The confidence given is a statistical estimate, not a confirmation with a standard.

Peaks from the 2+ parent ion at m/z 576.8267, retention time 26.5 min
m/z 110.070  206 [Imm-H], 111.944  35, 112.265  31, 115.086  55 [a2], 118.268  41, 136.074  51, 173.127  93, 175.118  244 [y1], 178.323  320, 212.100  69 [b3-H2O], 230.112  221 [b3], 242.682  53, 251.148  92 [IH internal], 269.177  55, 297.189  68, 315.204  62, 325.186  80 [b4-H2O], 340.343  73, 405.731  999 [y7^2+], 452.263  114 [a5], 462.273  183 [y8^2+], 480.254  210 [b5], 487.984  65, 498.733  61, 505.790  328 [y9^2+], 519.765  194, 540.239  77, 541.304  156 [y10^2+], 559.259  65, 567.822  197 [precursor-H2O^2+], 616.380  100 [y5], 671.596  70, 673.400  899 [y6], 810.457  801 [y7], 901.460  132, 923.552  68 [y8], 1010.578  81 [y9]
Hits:
1) AASIHGQTLVR (almost certain)
Error: -2.0 ppm
Cleavages seen: 7 of 10
Measured neutral mass: 1151.639 Da
Termini: one end was not made by the enzyme

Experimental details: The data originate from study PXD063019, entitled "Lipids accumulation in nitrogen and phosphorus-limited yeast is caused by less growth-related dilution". The study covers Yarrowia lipolytica and Rhodotorula toruloides. Conditions of this sample: strain: IFO0880; material: cells; method: label-free data-dependent acquisition, Orbitrap Fusion Lumos. Protease: trypsin. Which fragmentation method? HCD.